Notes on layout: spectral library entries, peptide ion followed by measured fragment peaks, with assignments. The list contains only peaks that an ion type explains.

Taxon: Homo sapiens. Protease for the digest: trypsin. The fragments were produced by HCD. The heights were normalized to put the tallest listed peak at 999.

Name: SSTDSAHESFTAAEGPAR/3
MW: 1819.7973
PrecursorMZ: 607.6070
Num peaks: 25
102.055 196 imm. E
110.072 300 imm. H
115.087 113 int. AA-CO
120.081 312 imm. F
127.087 209 int. GP-CO
143.082 136 int. AA
147.076 263 a2
155.081 115 int. GP
159.076 153 int. SA
173.092 219 int. TA
175.071 340 b2
175.119 464 y1
201.087 124 int. AE
274.103 205 int. DSA
343.210 189 y3
400.230 999 y4
529.272 701 y5
600.310 642 y6
636.802 121 y12++
671.347 515 y7
772.395 241 y8
823.873 177 y16++
919.457 109 y9
1006.499 166 y10
1135.528 132 y11
Estimated probability: 99%

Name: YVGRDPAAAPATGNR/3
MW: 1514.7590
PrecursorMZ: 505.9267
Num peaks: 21
136.075 566 imm. Y
141.102 181 int. PA-CO
169.097 201 int. PA
175.118 146 y1
235.144 186 a2
299.158 155 y6-H2O++
308.163 713 y6++
346.183 88 y3
380.194 124 b7++
447.230 409 y4
500.254 65 parent-NH3+++
518.267 474 y5
591.287 105 b5
615.320 999 y6
627.321 196 y13++
686.357 100 y7
757.397 73 y8
759.377 162 b7
830.413 404 b8
873.454 282 a9
901.449 362 b9
Estimated probability: 99%